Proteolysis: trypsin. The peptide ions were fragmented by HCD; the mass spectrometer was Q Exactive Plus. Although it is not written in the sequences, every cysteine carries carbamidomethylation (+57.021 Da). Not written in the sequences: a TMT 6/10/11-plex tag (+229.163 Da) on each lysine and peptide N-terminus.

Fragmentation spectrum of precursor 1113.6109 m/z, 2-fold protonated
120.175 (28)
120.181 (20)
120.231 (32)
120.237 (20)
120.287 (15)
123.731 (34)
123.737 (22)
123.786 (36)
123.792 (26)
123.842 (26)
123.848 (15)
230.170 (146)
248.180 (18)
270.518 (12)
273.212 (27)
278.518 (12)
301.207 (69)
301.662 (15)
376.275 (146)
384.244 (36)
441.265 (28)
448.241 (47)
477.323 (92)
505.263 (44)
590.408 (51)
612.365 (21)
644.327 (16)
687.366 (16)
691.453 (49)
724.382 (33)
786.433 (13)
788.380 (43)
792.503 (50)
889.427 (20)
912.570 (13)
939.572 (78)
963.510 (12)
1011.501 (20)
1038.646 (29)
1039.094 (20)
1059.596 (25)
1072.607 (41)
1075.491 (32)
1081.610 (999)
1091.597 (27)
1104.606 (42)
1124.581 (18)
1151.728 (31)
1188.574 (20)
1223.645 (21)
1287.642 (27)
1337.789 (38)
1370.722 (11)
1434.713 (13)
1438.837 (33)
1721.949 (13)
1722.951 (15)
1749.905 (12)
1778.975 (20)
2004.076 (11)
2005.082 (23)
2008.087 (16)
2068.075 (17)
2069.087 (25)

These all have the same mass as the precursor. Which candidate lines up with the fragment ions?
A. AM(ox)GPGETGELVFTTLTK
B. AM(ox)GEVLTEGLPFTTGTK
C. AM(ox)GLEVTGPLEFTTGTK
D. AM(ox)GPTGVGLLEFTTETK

Candidate A: AM(ox)GPGETGELVFTTLTK.

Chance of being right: 99%
Fragment matches: 376.28 [y1], 477.32 [y2], 590.41 [y3], 691.45 [y4], 792.50 [y5], 939.57 [y6], 1038.65 [y7], 1151.73 [y8], 1337.79 [y10], 1438.84 [y11], 1721.95 [y14], 1778.98 [y15], 963.51 [y16++], 301.21 [b1], 448.24 [b2], 505.26 [b3], 788.38 [b6], 889.43 [b7], 1075.49 [b9], 1188.57 [b10], 1287.64 [b11], 1434.71 [b12], 1749.91 [b15], 384.24 [b2-CH4SO], 441.27 [b3-CH4SO], 724.38 [b6-CH4SO], 1124.58 [b10-CH4SO], 1223.65 [b11-CH4SO], 1370.72 [b12-CH4SO], 273.21 [a1], 1081.61 [prec-CH4SO++], 1104.61 [prec-H2O++], 230.17 [intact tag], 1722.95 [y14 isotope]